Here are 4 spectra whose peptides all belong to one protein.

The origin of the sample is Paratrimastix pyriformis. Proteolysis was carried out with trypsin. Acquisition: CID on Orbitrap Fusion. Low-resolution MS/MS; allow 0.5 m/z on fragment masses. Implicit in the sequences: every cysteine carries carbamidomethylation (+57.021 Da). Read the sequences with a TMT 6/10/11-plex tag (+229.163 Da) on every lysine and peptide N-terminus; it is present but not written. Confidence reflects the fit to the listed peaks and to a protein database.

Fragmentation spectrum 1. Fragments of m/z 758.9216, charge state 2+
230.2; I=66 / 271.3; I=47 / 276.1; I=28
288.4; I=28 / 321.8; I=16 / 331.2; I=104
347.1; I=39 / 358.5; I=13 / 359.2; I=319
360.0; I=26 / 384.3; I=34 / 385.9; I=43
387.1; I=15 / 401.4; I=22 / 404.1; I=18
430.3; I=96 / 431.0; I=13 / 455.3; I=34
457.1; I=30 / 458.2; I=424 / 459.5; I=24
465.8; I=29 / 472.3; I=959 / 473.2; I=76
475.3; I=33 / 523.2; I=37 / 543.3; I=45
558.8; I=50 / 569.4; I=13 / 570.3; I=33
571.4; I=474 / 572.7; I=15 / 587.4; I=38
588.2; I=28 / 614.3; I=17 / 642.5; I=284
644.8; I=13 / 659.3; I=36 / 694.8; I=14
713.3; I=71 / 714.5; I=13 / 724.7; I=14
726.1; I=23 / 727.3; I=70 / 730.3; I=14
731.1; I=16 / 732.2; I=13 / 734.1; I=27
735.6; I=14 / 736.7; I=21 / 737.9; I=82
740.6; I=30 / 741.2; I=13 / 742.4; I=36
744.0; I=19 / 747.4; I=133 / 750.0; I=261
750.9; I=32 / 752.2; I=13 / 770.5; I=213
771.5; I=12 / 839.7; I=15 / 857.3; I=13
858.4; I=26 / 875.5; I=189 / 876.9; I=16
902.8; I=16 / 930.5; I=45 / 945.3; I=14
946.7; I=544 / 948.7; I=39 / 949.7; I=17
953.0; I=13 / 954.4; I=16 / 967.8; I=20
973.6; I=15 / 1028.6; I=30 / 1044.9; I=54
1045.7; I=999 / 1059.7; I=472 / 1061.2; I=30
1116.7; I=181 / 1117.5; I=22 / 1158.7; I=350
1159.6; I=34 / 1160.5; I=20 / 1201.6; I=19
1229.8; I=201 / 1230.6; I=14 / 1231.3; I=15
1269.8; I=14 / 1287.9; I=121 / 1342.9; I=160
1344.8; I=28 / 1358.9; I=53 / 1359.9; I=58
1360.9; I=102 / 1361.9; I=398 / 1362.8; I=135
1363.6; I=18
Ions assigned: 288.4 is y2 +IR; 401.4 is y3 +L; 472.3 is y4 +A; 587.4 is y5 +D; 747.4 is y6 +C; 875.5 is y7 +Q; 946.7 is y8 +A; 1059.7 is y9 +I; 1158.7 is y10 +V; 359.2 is b1 +E; 458.2 is b2 +V; 571.4 is b3 +I; 642.5 is b4 +A; 770.5 is b5 +Q; 930.5 is b6 +C; 1045.7 is b7 +D; 1116.7 is b8 +A; 1229.8 is b9 +L; 1342.9 is b10 +I; 271.3 is y2-NH3; 384.3 is y3-NH3; 455.3 is y4-NH3; 1028.6 is b7-NH3; 331.2 is a1; 430.3 is a2; 543.3 is a3; 750.0 is precursor-H2O++; 473.2 is y4 iso1; 771.5 is b5 iso1; 1117.5 is b8 iso1; 1159.6 is y10 iso1
Best candidate: EVIAQCDALIR (prob. 99%)

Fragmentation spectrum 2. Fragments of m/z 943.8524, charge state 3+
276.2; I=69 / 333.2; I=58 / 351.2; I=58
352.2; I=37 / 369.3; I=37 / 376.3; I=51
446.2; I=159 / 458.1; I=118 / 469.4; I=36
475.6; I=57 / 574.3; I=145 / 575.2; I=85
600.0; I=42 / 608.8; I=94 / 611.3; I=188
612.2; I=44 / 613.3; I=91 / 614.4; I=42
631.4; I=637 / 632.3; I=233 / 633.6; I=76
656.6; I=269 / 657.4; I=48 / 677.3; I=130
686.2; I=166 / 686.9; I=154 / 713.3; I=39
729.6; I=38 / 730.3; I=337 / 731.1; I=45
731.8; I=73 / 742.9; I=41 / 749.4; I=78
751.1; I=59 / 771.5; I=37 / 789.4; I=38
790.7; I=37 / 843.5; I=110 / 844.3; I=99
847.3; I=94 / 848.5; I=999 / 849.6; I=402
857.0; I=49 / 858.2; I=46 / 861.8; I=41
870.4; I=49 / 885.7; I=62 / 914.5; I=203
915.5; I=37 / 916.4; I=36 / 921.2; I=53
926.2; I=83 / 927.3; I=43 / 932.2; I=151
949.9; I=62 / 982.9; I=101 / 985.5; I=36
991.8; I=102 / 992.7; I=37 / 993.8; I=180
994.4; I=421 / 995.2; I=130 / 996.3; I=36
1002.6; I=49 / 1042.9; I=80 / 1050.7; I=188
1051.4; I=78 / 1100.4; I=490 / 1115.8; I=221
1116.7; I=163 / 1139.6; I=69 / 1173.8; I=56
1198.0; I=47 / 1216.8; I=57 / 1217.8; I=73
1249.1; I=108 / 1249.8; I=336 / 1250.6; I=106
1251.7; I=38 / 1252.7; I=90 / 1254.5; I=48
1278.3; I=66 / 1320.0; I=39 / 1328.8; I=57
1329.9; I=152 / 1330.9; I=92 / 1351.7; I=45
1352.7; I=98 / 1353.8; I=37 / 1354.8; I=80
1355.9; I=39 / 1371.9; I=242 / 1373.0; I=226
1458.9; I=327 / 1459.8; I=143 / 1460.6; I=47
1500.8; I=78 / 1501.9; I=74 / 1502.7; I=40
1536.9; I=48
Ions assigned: 276.2 is y2 +TR; 333.2 is y3 +G; 446.2 is y4 +L; 574.3 is y5 +Q; 631.4 is y6 +G; 730.3 is y7 +V; 843.5 is y8 +L; 1173.8 is y11 +MQA; 1371.9 is y13 +PT; 686.2 is y13++; 1500.8 is y14 +E; 751.1 is y14++; 991.8 is y19++; 749.4 is b4; 848.5 is b5 +V; 1002.6 is b7 +PG; 1115.8 is b8 +I; 1216.8 is b9 +T; 1329.9 is b10 +I; 1458.9 is b11 +E; 994.4 is b16++; 1050.7 is b17++ +L; 1100.4 is b18++ +V; 1249.1 is b21++ +GQL; 613.3 is y6-H2O; 1354.8 is y13-NH3; 458.1 is b2 or y9++; 914.5 is y9 or y17++; 632.3 is y6 iso1; 849.6 is b5 iso1; 1116.7 is b8 iso1; 1330.9 is b10 iso1; 1355.9 is y13-NH3 iso1; 1373.0 is y13 iso1; 1459.8 is b11 iso1; 1501.9 is y14 iso1
Best candidate: LDYQVPGITIEPTMQALVGQLGTR (prob. 99%)

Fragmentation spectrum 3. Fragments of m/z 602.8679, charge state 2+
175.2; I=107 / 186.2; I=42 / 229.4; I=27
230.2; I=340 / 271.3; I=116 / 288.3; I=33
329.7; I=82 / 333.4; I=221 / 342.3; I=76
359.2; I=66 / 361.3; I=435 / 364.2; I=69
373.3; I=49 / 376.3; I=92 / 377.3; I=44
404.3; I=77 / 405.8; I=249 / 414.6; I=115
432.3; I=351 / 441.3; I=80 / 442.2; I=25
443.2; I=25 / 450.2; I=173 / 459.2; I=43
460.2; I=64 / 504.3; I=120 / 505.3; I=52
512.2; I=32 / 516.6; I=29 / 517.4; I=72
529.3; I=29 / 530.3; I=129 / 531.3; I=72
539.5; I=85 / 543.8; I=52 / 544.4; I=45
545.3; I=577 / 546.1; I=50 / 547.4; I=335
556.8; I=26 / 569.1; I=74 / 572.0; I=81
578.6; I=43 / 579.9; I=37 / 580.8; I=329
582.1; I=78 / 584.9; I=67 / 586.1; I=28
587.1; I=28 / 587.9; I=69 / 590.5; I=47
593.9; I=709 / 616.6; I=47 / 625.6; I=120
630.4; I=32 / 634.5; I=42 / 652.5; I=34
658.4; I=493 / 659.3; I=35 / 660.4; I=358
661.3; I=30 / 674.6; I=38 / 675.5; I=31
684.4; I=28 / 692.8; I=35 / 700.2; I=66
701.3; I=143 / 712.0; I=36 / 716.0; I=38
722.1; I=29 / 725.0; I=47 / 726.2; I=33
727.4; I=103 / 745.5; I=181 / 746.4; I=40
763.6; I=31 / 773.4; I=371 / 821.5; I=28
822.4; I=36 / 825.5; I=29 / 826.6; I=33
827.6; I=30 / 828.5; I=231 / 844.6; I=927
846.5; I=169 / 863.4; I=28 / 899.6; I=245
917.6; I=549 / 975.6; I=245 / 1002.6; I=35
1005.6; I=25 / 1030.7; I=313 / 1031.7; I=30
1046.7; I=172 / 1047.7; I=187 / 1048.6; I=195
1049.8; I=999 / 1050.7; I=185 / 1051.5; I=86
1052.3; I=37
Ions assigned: 175.2 is y1 +R; 288.3 is y2 +L; 359.2 is y3 +A; 547.4 is y5 +ST; 660.4 is y6 +I; 773.4 is y7 +L; 844.6 is y8 +A; 361.3 is b1 +M; 432.3 is b2 +A; 545.3 is b3 +L; 658.4 is b4 +I; 745.5 is b5 +S; 846.5 is b6 +T; 917.6 is b7 +A; 1030.7 is b8 +L; 271.3 is y2-NH3; 342.3 is y3-NH3; 529.3 is y5-H2O; 530.3 is y5-NH3; 826.6 is y8-H2O; 727.4 is b5-H2O; 828.5 is b6-H2O; 899.6 is b7-H2O; 333.4 is a1; 404.3 is a2; 517.4 is a3; 1002.6 is a8; 593.9 is precursor-H2O++; 546.1 is b3 iso1; 659.3 is b4 iso1; 661.3 is y6 iso1; 746.4 is b5 iso1; 1031.7 is b8 iso1
Best candidate: MALISTALR (prob. 99%)

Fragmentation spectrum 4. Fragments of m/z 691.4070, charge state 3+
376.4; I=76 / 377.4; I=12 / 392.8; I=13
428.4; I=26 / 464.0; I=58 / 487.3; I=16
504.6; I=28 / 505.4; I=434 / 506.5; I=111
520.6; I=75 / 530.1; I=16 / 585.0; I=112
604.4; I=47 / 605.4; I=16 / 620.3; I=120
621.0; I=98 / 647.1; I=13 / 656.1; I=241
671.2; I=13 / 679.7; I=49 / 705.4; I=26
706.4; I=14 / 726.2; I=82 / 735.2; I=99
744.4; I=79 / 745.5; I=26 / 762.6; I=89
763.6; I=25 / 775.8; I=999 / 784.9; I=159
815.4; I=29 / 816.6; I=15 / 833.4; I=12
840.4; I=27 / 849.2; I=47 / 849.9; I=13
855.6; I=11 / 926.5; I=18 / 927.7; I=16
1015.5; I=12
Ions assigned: 376.4 is y1 +K; 505.4 is y2 +E; 604.4 is y3 +V; 705.4 is y4 +T; 762.6 is y5 +G; 520.6 is b8++; 585.0 is b9++ +E; 620.3 is b10++ +A; 656.1 is b11++ +A; 735.2 is b13++ +GT; 784.9 is b14++ +V; 849.2 is b15++ +E; 744.4 is y5-H2O; 815.4 is y6-H2O; 726.2 is b13-H2O++; 775.8 is b14-H2O++; 377.4 is y1 iso1; 506.5 is y2 iso1; 605.4 is y3 iso1; 706.4 is y4 iso1; 763.6 is y5 iso1; 816.6 is y6-H2O iso1
Best candidate: AEQLIAALEAAGTVEK (prob. 99%)

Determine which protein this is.
6-deoxyerythronolide-B synthase EryA1 (PAPYR_2110, A0ABQ8UUU9).